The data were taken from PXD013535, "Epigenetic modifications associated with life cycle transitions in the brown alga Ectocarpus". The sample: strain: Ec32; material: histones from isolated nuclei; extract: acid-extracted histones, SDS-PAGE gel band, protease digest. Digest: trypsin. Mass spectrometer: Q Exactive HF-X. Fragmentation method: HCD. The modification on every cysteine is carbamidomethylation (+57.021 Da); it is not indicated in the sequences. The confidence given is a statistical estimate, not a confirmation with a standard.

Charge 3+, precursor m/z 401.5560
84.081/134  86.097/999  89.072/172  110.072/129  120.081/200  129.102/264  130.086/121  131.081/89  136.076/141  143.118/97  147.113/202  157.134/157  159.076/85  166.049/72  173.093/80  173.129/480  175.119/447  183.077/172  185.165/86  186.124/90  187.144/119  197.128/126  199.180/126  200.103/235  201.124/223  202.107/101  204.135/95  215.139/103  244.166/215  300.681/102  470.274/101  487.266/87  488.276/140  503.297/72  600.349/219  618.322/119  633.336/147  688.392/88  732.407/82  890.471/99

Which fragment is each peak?
84.081 → imm. K-NH3
86.097 → imm. L/I
110.072 → imm. H
129.102 → y1-H2O
130.086 → y1-NH3
136.076 → imm. Y
147.113 → y1
183.077 → b2-NH3
200.103 → b2
470.274 → y4
633.336 → y5
732.407 → y6
890.471 → y8

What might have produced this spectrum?
AQISAVYHVSK
Est. probability: 99%

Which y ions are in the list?
y1, y4, y5, y6 and y8.

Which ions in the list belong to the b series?
b2.